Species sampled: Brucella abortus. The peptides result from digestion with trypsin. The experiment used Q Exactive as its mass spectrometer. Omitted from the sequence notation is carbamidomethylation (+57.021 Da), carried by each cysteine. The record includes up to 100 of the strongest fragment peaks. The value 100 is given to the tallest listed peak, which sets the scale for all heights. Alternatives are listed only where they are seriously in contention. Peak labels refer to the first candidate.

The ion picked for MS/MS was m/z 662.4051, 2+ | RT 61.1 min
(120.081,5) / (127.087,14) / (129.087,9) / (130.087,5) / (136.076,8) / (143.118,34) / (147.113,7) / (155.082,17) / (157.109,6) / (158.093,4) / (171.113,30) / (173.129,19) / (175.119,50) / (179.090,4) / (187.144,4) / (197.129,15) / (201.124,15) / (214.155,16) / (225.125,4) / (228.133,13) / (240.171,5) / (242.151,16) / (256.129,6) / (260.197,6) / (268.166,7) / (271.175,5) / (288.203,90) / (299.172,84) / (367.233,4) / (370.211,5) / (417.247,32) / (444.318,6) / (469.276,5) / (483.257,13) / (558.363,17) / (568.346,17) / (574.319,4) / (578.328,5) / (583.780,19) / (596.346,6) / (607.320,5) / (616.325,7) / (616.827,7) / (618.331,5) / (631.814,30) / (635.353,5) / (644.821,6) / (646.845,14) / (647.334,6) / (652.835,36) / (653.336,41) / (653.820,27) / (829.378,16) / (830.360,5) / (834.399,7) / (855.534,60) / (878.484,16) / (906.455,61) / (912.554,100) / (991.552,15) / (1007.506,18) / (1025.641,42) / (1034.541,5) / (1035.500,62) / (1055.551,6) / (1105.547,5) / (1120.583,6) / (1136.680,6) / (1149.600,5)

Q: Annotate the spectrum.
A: 147.113 y1, 260.197 y2, 444.318 y4, 558.363 y5, 855.534 y8, 912.554 y9, 1025.641 y10, 171.113 b2, 299.172 b3, 469.276 b5, 130.087 y1-NH3, 568.346 y11-H2O++, 635.353 b7-H2O, 143.118 a2, 271.175 a3, 268.166 int LGP, 483.257 int PSINA, 596.346 int PSINAI

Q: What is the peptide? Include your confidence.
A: {"AVQLGPSINAILK": "confident, 99%"}

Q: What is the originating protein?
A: Chaperonin, 33 kDa (BruAb1_0329, Q57F55), residues 44 to 56.

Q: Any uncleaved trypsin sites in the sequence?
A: Missed cleavages: none.

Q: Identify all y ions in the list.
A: y1, y2, y4, y5, y8, y9 and y10.

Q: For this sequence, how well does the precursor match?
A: Expected m/z 662.4034; deviation +2.6 ppm.